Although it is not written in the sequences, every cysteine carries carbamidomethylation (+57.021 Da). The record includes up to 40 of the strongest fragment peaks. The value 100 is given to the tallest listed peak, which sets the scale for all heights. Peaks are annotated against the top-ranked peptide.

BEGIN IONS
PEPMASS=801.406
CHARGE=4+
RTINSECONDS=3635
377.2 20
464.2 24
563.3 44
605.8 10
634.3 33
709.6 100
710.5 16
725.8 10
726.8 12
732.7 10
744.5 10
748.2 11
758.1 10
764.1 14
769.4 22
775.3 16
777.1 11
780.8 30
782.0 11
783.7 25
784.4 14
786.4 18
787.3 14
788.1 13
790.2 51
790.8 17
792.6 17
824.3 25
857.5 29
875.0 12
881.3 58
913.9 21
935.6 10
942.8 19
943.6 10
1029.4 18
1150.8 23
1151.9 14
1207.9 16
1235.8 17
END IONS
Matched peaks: y3 at 377.2, y4 at 464.2, y5 at 563.3, b12++ at 605.8, y6 at 634.3, b15++ at 769.4, b23+++ at 824.3, b26+++ at 913.9, b27+++ at 942.8, b19++ at 1029.4, b21++ at 1150.8, b23++ at 1235.8
Assignment: RQPGVNASIDGNDIVYHGYQDIGVAVSSDR 0.90
Mods: none
Molecular formula: C136H212N42O48

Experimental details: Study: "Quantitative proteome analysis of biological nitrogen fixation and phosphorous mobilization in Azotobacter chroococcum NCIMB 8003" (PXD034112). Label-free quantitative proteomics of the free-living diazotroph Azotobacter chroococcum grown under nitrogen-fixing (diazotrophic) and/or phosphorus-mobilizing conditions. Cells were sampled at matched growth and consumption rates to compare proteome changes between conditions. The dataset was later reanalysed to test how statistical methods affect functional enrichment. Recorded for this sample: organism: Azotobacter chroococcum; strain: NCIMB 8003; material: cells. enzyme=trypsin. Fragmentation was carried out by CID, with Orbitrap Fusion as the instrument. Low-resolution MS/MS; allow 0.5 m/z on fragment masses.